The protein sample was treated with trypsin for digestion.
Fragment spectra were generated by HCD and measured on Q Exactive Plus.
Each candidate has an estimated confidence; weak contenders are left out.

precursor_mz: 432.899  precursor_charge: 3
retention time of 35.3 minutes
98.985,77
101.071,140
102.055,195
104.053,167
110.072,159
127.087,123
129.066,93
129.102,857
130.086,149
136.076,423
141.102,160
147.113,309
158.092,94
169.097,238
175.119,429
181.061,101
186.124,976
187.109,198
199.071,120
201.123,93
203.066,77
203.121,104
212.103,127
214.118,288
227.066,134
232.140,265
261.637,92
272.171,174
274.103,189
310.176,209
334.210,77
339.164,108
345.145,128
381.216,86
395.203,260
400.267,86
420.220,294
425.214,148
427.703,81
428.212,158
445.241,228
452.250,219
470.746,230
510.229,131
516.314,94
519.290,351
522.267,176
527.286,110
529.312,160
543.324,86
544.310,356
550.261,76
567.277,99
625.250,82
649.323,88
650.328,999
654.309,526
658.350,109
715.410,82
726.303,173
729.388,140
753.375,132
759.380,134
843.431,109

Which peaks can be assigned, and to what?
129.102: y1-H2O, 654.309: y6, 136.076: immonium Y, 544.310: b5, 147.113: y1, 214.118: b4-H2O 2+, 445.241: b4, 452.250: y4, 310.176: y2, 274.103: int SDA, 428.212: b4-NH3, 130.086: y1-NH3, 101.071: immonium Q, 753.375: y7, 527.286: b5-NH3, 567.277: y5, 516.314: a5, 381.216: y3

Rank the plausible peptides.
KSTQVVSDAAYK (near certain, 99%)

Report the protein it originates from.
LIM zinc-binding domain-containing Nebulette (Nebl, Q9DC07), residues 148 to 159.

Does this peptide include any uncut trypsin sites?
1 left uncut: after K1.

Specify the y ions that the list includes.
y1, y2, y3, y4, y5, y6 and y7.